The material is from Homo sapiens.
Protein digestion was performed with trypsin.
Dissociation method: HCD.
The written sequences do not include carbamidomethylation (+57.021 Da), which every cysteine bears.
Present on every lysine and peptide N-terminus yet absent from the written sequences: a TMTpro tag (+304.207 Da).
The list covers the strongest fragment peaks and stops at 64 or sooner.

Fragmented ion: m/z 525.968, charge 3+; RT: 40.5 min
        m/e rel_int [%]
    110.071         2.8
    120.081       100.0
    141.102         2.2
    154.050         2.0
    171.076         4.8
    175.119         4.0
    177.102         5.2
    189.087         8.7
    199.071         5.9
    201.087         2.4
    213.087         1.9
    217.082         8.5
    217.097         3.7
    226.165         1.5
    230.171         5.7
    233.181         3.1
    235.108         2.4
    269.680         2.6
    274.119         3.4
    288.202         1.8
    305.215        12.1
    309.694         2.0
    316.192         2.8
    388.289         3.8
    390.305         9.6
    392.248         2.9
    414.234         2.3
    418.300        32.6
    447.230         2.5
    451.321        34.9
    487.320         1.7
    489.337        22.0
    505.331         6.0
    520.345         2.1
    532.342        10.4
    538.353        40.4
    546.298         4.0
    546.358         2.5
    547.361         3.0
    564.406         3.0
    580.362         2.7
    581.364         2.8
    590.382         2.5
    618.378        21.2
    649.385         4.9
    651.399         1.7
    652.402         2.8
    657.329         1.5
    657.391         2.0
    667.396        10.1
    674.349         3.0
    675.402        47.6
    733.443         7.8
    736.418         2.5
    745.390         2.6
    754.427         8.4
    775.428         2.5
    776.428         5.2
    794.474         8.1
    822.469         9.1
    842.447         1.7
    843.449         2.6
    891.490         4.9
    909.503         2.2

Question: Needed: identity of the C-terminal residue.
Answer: K (lysine).

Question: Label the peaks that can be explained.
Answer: 451.321: y1 +K, 226.165: y1++, 538.353: y2 +S, 269.680: y2++, 667.396: y3 +E, 754.427: y4 +S, 418.300: b1 +I, 489.337: b2 +A, 618.378: b3 +E, 675.402: b4 +G, 822.469: b5 +F, 909.503: b6 +S, 520.345: y2-H2O, 649.385: y3-H2O, 736.418: y4-H2O, 657.391: b4-H2O, 891.490: b6-H2O, 390.305: a1, 590.382: a3, 794.474: a5, 189.087: SE-CO internal, 199.071: SE-H2O internal, 201.087: AE internal, 217.082: SE internal, 217.097: FS-H2O internal, 235.108: FS internal, 120.081: imm F, 305.215: intact tag

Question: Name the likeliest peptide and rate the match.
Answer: IAEGFSESK
Reliability: 99%